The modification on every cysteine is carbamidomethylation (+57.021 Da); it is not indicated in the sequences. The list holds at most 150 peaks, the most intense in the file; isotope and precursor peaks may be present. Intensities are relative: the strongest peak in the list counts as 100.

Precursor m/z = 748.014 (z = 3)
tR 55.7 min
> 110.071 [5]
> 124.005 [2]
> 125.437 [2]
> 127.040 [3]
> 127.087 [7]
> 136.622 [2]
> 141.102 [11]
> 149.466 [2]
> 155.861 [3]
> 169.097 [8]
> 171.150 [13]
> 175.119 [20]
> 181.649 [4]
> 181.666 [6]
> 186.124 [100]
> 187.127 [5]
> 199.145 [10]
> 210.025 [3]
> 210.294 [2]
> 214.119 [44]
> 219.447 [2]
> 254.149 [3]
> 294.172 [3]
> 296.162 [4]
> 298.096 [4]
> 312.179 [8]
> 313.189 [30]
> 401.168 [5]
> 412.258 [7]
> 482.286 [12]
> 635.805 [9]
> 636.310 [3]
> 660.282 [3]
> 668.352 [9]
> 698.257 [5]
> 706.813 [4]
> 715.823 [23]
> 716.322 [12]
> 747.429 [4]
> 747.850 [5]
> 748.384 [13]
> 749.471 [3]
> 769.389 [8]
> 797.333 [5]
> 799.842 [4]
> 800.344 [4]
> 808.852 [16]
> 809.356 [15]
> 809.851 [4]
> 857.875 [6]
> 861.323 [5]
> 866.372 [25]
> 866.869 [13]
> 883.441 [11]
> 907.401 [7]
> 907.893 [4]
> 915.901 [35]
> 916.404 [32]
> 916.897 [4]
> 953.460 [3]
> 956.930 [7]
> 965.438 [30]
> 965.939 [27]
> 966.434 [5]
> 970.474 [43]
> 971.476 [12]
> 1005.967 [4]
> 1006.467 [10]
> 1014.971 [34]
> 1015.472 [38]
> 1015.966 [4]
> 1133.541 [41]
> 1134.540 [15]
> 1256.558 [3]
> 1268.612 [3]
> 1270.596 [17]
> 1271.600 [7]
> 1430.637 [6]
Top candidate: NVVVVDADCHYSNTGEGLHR [0.99]
Mods: only the fixed ones; Molecular formula: C93H144N30O33S; Calculated mass: 2241.0233 Da; Share of listed intensity explained: 86%; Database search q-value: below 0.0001; Protein match: Aminopeptidase N (pepN, L7N655); Organism: Mycobacterium tuberculosis; Neutral mass: 2241.020 Da; Stretches of unproven order: N1-V2, A7-D8, G15-E16, G17-L18
Annotation: 110.071 immonium H, 171.150 internal VV-CO, 175.119 y1+, 186.124 a2+, 187.127 a2+ 13C, 199.145 internal VV, 214.119 b2+, 296.162 b3-NH3+, 298.096 internal CH, 312.179 y2+, 313.189 b3+, 401.168 internal VDAD, 412.258 b4+, 482.286 y4+, 635.805 y11++, 636.310 y11++ 13C, 668.352 y6+, 706.813 y12-H2O++, 715.823 y12++, 716.322 y12++ 13C, 769.389 y7+, 799.842 y14-H2O++, 800.344 y14-NH3++, 808.852 y14++, 809.356 y14++ 13C, 809.851 y14++ 13C2, 866.372 y15++, 866.869 y15++ 13C, 883.441 y8+, 907.401 y16-NH3++, 915.901 y16++, 916.404 y16++ 13C, 953.460 y9-NH3+, 956.930 b18-H2O++, 965.438 y17++, 965.939 y17++ 13C, 966.434 y17++ 13C2, 970.474 y9+, 971.476 y9+ 13C, 1005.967 y18-H2O++, 1006.467 y18-NH3++, 1014.971 y18++, 1015.472 y18++ 13C, 1015.966 y18++ 13C2, 1133.541 y10+, 1134.540 y10+ 13C, 1270.596 y11+, 1271.600 y11+ 13C, 1430.637 y12+

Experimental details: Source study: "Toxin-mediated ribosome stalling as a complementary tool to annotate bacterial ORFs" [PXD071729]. The sample analysed here came from Mycobacterium tuberculosis H37Rv. The proteins were cleaved with trypsin. Acquisition instrument: Orbitrap Eclipse.